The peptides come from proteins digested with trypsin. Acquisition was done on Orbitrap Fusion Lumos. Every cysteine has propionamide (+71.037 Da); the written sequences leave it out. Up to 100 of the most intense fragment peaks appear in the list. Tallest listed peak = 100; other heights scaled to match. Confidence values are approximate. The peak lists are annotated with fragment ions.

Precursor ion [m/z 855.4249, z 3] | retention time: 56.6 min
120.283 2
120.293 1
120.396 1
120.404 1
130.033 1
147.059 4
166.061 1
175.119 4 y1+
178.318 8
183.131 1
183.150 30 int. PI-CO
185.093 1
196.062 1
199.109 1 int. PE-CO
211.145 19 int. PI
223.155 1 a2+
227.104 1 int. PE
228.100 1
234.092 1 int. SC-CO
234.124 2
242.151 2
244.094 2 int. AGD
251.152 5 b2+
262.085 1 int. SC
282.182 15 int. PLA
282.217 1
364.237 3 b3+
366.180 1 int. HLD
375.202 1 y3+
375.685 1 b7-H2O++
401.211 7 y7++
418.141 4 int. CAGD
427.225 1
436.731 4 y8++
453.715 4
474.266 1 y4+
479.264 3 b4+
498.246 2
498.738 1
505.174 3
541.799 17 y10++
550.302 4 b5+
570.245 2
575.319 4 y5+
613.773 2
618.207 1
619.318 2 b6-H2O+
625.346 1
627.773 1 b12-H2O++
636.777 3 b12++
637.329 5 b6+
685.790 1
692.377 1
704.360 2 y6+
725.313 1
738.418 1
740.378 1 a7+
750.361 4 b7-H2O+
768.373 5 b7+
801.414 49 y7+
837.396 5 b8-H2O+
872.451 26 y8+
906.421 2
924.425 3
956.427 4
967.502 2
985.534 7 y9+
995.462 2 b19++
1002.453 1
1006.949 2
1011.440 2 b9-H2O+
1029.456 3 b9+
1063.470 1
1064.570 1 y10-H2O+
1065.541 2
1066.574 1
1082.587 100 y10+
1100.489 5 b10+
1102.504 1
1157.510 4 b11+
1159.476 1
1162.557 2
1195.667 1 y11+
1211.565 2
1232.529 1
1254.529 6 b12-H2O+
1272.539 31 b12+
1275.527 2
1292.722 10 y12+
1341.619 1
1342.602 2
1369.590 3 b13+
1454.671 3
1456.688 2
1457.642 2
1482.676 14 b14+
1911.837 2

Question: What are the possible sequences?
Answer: IHLDASMSCAGDPIPLAPETVAER
Probability: 99%